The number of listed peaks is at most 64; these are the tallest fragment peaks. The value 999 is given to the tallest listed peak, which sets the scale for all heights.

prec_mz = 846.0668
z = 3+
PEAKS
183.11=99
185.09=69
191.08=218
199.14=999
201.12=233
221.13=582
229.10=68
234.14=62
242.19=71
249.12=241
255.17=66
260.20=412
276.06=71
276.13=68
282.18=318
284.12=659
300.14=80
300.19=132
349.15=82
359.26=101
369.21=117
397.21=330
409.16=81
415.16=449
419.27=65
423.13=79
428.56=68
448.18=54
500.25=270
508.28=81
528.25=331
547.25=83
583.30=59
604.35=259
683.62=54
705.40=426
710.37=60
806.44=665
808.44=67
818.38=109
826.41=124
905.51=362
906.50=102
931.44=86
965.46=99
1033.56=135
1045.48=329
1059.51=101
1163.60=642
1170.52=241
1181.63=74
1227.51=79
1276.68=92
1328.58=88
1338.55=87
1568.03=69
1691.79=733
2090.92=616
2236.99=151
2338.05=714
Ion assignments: 260.20: y2, 359.26: y3, 604.35: y6, 705.40: y7, 806.44: y8, 905.51: y9, 1033.56: y10, 965.46: y17++, 1045.48: y18++, 2236.99: y19, 2338.05: y20, 199.14: b2, 300.19: b3, 242.19: y2-H2O, 508.28: y10-H2O++, 1163.60: y11-NH3, 282.18: b3-H2O, 1338.55: b11-H2O, 183.11: internal VT-H2O, 201.12: internal VT, 221.13: internal TF-CO, 249.12: internal TF, 276.13: internal FQ, 349.15: internal AYN, 409.16: internal TFC(cam)
Putative IDs:
1. VVTFC(cam)DYAYNTFQVTTGGMVLK with a sodium ion in place of a proton (+21.982 Da) (unlocalised)	0.90
Protein match: Complement C1q subcomponent subunit B (C1QB, P02746)
Species: Homo sapiens

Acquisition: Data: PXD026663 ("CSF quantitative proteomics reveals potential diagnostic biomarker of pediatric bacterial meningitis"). Species: Homo sapiens. Conditions of this sample: material: cerebrospinal fluid. The digesting enzyme was trypsin. The mass spectrometer was Q Exactive. Peaks come from MaxQuant's processed lists, in which most multiply charged fragments are given as 1+.